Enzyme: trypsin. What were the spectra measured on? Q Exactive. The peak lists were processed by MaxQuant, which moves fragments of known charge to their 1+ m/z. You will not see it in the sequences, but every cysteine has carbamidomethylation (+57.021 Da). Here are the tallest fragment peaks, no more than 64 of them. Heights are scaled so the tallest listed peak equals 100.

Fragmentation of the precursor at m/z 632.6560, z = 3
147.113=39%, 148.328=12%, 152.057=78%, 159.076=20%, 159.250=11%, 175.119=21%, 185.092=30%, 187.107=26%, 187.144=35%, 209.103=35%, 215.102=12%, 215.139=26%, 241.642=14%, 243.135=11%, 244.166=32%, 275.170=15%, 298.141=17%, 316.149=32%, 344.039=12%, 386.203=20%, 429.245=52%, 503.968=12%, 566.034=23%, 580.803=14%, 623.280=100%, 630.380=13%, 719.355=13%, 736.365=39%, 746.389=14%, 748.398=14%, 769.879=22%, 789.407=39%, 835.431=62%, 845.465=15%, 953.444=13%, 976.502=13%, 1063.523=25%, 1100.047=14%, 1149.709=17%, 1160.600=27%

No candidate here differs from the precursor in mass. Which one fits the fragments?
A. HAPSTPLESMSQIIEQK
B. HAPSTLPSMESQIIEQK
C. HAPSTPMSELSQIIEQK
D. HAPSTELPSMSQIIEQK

Option D: HAPSTELPSMSQIIEQK. Matched ions (b and y): 6 for A, 5 for B, 5 for C and 10 for D.

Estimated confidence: 99%
Matched peaks:
y1 147.113
b2 209.103
y2 275.170
y3-H2O 386.203
y10(2+) 580.803
b6 623.280
y5 630.380
b7 736.365
y15-H2O(2+) 835.431
y7 845.465
y8 976.502
y10 1160.600